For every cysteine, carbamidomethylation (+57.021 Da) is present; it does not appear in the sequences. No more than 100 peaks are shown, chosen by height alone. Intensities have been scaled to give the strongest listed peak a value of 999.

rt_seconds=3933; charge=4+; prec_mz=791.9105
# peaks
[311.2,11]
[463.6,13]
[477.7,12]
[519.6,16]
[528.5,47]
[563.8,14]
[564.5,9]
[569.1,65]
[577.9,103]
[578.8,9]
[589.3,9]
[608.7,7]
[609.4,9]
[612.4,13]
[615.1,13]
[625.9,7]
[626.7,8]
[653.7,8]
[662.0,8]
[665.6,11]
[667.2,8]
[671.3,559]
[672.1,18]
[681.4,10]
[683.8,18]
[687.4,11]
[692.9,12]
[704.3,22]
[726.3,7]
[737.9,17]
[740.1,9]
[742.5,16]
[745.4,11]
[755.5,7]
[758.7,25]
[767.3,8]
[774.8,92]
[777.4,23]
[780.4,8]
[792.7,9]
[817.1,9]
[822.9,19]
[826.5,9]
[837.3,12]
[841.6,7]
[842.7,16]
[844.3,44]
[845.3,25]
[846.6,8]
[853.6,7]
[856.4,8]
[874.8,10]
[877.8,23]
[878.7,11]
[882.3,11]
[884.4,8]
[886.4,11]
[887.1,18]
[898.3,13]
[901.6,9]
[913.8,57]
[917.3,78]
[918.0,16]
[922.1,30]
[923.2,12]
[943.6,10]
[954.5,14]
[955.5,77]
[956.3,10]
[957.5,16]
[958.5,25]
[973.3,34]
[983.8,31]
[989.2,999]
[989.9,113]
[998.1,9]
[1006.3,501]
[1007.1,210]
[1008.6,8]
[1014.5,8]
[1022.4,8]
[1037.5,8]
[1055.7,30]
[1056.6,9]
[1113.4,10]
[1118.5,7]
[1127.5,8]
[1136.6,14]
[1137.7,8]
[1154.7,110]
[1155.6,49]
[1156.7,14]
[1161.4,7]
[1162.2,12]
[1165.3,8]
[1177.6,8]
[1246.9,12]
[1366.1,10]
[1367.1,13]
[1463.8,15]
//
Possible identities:
#1 TVTDGDRVPNVPAAQQMEQLAFLAHAAVSK (prob. 0.99)
Molecular formula: C137H222N40O44S
Error: +1.4 ppm
Share of listed intensity explained: 65%
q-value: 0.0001
Protein: Aminotransferase class I/classII large domain-containing protein (Tb10.70.4120, Q38BR5)
Residues: 239-268
Taxon: Trypanosoma brucei
Peak annotations: b10^2 at 528.5 | b11^2 at 577.9 | y19^3 at 671.3 | y20^3 at 704.3 | y14^2 at 758.7 | y22^3 at 774.8 | b8 at 844.3 | b8 iso1 at 845.3 | y16-H2O^2 at 877.8 | y26^3 at 917.3 | y17^2 at 922.1 | y28^3 at 989.2 | y19^2 at 1006.3 | b11 at 1154.7 | b11 iso1 at 1155.6

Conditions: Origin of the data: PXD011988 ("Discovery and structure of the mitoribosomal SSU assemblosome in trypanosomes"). Derived from Trypanosoma brucei brucei TREU927. Recorded for this sample: strain: TREU927; material: affinity-purified mitoribosomal small subunit assembly intermediate. enzyme=trypsin. Spectra were acquired on LTQ Orbitrap Elite. The fragment scans are low resolution (about ±0.5 m/z).